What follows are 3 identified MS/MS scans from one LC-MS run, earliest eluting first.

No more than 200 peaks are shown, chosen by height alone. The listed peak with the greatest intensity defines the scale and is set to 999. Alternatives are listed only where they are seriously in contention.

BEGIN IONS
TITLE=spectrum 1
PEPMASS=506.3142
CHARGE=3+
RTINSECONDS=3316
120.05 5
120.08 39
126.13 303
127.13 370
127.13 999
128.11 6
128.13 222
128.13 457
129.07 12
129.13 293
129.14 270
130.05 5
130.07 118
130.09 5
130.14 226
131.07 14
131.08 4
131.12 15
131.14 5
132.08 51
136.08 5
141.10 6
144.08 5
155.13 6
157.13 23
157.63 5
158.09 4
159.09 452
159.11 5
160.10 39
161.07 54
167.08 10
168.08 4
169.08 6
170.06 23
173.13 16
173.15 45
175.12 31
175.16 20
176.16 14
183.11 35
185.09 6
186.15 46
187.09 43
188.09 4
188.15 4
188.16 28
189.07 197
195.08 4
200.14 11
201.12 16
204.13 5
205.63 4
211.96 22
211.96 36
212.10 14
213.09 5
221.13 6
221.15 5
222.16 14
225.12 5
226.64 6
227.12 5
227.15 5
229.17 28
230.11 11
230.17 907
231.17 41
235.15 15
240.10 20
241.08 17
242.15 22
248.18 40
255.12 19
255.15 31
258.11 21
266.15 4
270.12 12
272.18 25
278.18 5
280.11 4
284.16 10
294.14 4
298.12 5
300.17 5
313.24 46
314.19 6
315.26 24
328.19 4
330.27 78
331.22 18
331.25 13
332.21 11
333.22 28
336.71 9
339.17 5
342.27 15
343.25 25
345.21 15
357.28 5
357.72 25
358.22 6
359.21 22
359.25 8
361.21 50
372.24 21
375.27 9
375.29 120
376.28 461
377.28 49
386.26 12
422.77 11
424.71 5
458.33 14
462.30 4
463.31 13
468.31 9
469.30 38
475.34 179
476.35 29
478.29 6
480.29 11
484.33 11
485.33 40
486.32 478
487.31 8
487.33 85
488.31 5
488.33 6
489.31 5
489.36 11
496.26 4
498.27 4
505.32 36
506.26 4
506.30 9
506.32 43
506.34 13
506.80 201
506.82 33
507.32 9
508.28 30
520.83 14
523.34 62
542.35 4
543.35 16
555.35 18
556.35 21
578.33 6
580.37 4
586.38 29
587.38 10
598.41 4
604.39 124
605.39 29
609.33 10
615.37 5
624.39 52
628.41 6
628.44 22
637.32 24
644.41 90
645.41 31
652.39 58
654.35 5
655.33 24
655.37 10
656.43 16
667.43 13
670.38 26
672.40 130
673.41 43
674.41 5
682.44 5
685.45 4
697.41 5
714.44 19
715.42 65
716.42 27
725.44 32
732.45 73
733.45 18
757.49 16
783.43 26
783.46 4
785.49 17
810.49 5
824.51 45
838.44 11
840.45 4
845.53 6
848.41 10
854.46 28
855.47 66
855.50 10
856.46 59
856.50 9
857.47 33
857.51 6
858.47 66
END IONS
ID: K[TMT6plex]QWLQEVK[TMT6plex] (0.90)
Elemental formula: C65[13C]8H119N15[15N]2O17
Bond coverage: 6 of 7
Measured neutral mass: 1515.921 Da
Order not shown by the fragments: K1-Q2
Assignments: 127.13 tag reporter | 230.17 tag ion | 486.32 b2 | 376.28 y1 | 128.13 tag reporter | 159.09 imm. W | 127.13 tag reporter | 126.13 tag reporter | 129.13 tag reporter | 129.14 tag reporter | 130.14 tag reporter | 128.13 tag reporter | 475.34 y2 | 672.40 b3 | 604.39 y3 | 644.41 a3 | 487.33 b2 isotope | 330.27 a1 | 732.45 y4 | 715.42 y4-NH3 | 377.28 y1 isotope | 673.41 b3 isotope | 231.17 tag ion isotope | 160.10 imm. W isotope | 469.30 b2-NH3 | 645.41 a3 isotope | 476.35 y2 isotope | 586.38 y3-H2O | 605.39 y3 isotope | 716.42 y4-NH3 isotope | 357.72 y4-H2O++ | 272.18 int. WL-CO | 242.15 int. LQ | 258.11 int. QE | 240.10 int. QE-H2O | 714.44 y4-H2O | 733.45 y4 isotope | 785.49 b4 | 757.49 a4 | 235.15 b2-NH3++ | 458.33 a2 | 230.11 int. QE-CO | 587.38 y3-H2O isotope | 655.37 b3-NH3 | 468.31 b2-H2O | 336.71 b3++ | 359.25 y1-NH3 | 845.53 y5 | 488.33 b2 2nd isotope | 358.22 y4-H2O++ isotope | 674.41 b3 2nd isotope | 131.14 tag reporter | 300.17 int. WL | 328.19 b3-NH3++

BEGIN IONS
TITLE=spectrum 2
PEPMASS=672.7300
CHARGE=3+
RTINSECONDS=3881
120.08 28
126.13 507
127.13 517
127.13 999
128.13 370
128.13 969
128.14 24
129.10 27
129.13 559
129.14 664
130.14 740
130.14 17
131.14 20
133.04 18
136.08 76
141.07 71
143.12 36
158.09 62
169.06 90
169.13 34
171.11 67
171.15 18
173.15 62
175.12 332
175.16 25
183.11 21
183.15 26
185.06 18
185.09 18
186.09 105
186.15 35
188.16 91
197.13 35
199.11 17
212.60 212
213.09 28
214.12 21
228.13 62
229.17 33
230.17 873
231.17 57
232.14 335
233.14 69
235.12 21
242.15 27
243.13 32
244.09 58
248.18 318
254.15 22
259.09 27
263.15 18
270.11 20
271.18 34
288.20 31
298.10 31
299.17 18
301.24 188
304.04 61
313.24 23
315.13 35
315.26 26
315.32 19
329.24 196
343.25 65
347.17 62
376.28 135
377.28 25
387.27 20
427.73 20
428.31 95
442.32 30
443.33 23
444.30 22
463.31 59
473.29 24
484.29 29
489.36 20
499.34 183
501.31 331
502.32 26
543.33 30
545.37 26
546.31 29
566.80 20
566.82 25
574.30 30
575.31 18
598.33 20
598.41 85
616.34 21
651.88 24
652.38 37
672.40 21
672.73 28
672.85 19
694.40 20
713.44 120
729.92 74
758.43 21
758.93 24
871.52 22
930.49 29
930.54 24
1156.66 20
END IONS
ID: [TMT6plex]-VVAVDC[Carbamidomethyl]GIK[TMT6plex]N[Deamidated]NVIR (0.98)
Elemental formula: C82[13C]8H156N22[15N]2O25S
Bond coverage: 11 of 13
Measured neutral mass: 2015.168 Da
Order not shown by the fragments: C6-G7, I8-K9
Assignments: 127.13 tag reporter | 128.13 tag reporter | 230.17 tag ion | 130.14 tag reporter | 129.14 tag reporter | 129.13 tag reporter | 127.13 tag reporter | 126.13 tag reporter | 128.13 tag reporter | 175.12 y1 | 501.31 y4 | 329.24 b1 | 301.24 a1 | 499.34 b3 | 713.44 b5 | 428.31 b2 | 598.41 b4 | 158.09 y1-NH3 | 231.17 tag ion isotope | 652.38 y9++ | 271.18 y2-NH3 | 288.20 y2 | 484.29 y4-NH3 | 930.49 b7 | 672.73 p+++ | 502.32 y4 isotope | 758.93 b10++ isotope | 128.14 tag reporter | 758.43 b10++ | 616.34 y5 | 131.14 tag reporter | 387.27 y3 | 133.04 imm. C(cam) | 130.14 tag reporter

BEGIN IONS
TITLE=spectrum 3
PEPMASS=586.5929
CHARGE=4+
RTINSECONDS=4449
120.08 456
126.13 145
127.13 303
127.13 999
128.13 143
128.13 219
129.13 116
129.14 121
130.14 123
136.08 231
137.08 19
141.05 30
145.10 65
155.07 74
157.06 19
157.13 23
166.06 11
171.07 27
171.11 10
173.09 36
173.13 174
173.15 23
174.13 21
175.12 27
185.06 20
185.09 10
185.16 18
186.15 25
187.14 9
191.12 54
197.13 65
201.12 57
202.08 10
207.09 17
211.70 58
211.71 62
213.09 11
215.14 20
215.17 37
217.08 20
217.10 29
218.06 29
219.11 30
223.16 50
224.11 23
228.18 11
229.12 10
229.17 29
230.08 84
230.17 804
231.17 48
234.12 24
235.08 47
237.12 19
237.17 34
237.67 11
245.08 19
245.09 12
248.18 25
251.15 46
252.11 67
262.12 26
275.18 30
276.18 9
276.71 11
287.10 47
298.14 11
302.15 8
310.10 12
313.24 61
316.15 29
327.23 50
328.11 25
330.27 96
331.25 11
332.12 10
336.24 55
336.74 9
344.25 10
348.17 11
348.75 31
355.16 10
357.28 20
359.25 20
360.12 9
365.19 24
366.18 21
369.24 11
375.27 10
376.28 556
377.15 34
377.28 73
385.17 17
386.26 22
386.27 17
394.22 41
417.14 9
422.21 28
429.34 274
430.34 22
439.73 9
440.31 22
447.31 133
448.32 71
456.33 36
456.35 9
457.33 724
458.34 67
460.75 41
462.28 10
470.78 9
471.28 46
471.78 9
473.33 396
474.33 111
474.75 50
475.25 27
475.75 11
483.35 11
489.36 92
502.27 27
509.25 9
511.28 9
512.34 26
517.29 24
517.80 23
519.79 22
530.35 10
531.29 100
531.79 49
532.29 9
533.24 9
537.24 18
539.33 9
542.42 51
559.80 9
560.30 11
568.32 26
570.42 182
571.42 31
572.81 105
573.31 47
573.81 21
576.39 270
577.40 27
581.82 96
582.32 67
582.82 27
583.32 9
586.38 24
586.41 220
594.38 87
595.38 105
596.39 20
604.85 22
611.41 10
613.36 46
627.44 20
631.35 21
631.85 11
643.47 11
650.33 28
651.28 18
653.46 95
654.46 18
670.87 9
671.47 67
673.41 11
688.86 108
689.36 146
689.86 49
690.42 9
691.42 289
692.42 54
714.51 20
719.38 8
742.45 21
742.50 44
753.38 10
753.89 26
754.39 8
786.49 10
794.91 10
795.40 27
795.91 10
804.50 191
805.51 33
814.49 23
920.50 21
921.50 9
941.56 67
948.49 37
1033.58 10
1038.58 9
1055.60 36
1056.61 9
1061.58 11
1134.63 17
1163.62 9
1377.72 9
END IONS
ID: K[TMT6plex]VITAFNDGLNHLDSLK[TMT6plex] (0.95); else [TMT6plex]-KVITAFNDGLNHLDSLK[TMT6plex] (0.05)
Too few site-determining ions to place the modification firmly.
Elemental formula: C100[13C]8H177N25[15N]2O30
Bond coverage: 13 of 16
Measured neutral mass: 2342.342 Da
Order not shown by the fragments: K1-V2, F6-N7, G9-L10
Assignments (best match): 127.13 tag reporter | 230.17 tag ion | 457.33 b2 | 376.28 y1 | 120.08 imm. F | 127.13 tag reporter | 691.42 y4 | 429.34 a2 | 576.39 y3 | 128.13 tag reporter | 804.50 y5 | 570.42 b3 | 173.13 int. SL-CO | 126.13 tag reporter | 128.13 tag reporter | 130.14 tag reporter | 129.14 tag reporter | 129.13 tag reporter | 330.27 a1 | 653.46 b4-H2O | 489.36 y2 | 230.08 int. ND | 377.28 y1 isotope | 458.34 b2 isotope | 671.47 b4 | 941.56 y6 | 252.11 int. NH | 197.13 int. IT-H2O | 145.10 int. TA-CO | 201.12 int. SL | 336.24 b4++ | 191.12 int. AF-CO | 692.42 y4 isotope | 542.42 a3 | 223.16 int. HL-CO | 327.23 b4-H2O++ | 231.17 tag ion isotope | 287.10 int. NDG | 251.15 int. HL | 471.28 y6++ | 613.36 y9++ | 742.50 b5 | 1055.60 y7 | 173.09 int. TA | 377.15 int. FND | 805.51 y5 isotope | 571.42 b3 isotope | 219.11 int. AF | 316.15 int. LDS | 422.21 int. GLNH | 577.40 y3 isotope | 262.12 int. FN | 234.12 int. FN-CO | 365.19 int. LNH | 224.11 int. NH-CO | 430.34 a2 isotope | 519.79 y7-NH3++ | 604.85 y9-NH3++ | 440.31 b2-NH3 | 366.18 int. HLD | 174.13 int. SL-CO isotope | 215.14 int. IT | 714.51 a5 | 359.25 y1-NH3 | 654.46 b4-H2O isotope | 298.14 int. LDS-H2O | 673.41 y4-H2O | 276.71 b3-H2O++ | 643.47 a4 | 202.08 int. ND-CO | 462.28 y6-H2O++ | 171.11 int. GL | 229.12 int. LD | 786.49 y5-H2O | 471.78 y6++ isotope | 336.74 b4++ isotope | 187.14 int. IT-CO | 1038.58 y7-NH3 | 1056.61 y7 isotope | 670.87 y10++ | 719.38 y11-NH3++

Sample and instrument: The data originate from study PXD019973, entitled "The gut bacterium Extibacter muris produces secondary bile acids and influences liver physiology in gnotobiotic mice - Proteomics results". The origin of the sample is Mus musculus. Mice were colonized from birth with the minimal microbiota Oligo-MM with or without Extibacter muris and fed a low-fat or high-fat diet for eight weeks. Liver proteomes were measured by TMT-labelled untargeted proteomics to assess the effect of E. muris colonization. Experimental condition: material: liver. Proteins were cut into peptides with trypsin. The mass spectrometer used for acquisition was Q Exactive HF.